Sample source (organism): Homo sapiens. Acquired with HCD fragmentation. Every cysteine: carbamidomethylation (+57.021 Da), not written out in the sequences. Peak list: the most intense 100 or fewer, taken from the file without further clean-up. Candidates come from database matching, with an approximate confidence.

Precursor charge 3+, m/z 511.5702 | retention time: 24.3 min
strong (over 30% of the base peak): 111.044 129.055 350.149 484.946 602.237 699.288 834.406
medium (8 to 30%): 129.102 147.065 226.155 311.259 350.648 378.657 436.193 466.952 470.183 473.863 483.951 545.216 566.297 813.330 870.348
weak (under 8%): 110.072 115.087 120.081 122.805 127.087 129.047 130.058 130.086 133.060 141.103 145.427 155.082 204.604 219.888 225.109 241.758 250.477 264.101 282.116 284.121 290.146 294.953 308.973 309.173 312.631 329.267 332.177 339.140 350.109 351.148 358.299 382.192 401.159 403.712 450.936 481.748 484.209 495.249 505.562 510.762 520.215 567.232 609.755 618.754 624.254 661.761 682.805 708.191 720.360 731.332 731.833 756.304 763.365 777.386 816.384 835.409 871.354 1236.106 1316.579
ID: APKPDGPGGGPGGSHMGG, secure, 99%
PTMs: none
Error: +3.3 ppm
Share of listed intensity explained: 55%
Bond coverage: 13 of 17
Protein: RNA-binding protein FUS (FUS, P35637)
Location: 449-466
Taxon: Homo sapiens
Observed mass: 1531.689 Da
Labelled peaks: 350.15 -> y8 2+, 699.29 -> y8, 602.24 -> y7, 834.41 -> b10, 566.30 -> b6, 226.16 -> int. PK, 436.19 -> int. PGGSH, 350.65 -> y8 2+ iso1, 870.35 -> y11, 378.66 -> y9 2+, 470.18 -> y5-H2O, 545.22 -> y6, 813.33 -> y10, 682.81 -> y16 2+, 127.09 -> int. GP-CO, 835.41 -> b10 iso1, 141.10 -> a2, 567.23 -> int. PGGSHM, 618.75 -> y15 2+, 401.16 -> y4, 505.56 -> precursor-H2O 3+, 731.33 -> y17 2+, 484.21 -> y12 2+, 264.10 -> y3, 756.30 -> y9, 720.36 -> b8, 110.07 -> imm. H, 777.39 -> b9, 351.15 -> y8 2+ iso2, 816.38 -> b10-H2O, 731.83 -> y17 2+ iso1, 332.18 -> b7 2+, 871.35 -> y11 iso1, 155.08 -> int. GP, 339.14 -> int. GGSH, 609.76 -> y15-H2O 2+, 133.06 -> y2